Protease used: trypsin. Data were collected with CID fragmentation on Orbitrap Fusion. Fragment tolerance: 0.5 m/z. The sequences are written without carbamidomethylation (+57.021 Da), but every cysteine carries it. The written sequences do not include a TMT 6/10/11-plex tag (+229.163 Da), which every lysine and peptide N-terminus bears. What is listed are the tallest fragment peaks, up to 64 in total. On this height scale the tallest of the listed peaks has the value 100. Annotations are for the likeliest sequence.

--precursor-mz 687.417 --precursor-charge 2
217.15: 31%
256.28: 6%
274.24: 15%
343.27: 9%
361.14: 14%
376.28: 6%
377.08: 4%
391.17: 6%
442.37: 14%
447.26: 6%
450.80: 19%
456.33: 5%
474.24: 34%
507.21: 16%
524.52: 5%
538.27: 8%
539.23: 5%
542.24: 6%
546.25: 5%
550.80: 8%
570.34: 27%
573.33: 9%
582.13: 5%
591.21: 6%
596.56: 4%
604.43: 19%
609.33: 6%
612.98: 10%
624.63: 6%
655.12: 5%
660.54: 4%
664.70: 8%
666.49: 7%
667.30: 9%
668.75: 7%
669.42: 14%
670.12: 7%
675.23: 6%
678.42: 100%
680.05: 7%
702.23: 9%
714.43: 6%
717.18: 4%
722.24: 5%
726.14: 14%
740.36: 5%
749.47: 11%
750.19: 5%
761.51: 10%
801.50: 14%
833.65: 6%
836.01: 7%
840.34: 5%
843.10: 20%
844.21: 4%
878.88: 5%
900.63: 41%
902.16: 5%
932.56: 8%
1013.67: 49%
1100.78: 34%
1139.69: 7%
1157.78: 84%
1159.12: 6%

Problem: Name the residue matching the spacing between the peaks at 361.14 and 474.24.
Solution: Measured gap 113.10 versus residue mass 113.08: a match to leucine or isoleucine (L/I).

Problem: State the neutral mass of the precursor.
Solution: A neutral mass of 1372.819 Da follows from (m/z − 1.00728) × 2.

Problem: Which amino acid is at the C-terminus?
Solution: Threonine, symbol T.

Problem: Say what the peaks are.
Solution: 217.15 [y2 +PT], 274.24 [y3 +G], 361.14 [y4 +S], 474.24 [y5 +L], 573.33 [y6 +V], 932.56 [y9 +PYV], 343.27 [b1 +L], 442.37 [b2 +V], 801.50 [b5 +PYV], 900.63 [b6 +V], 1013.67 [b7 +L], 1100.78 [b8 +S], 1157.78 [b9 +G], 456.33 [y5-H2O], 1139.69 [b9-H2O], 678.42 [precursor-H2O²⁺]

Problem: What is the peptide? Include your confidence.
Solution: LVPYVVLSGPT (0.99)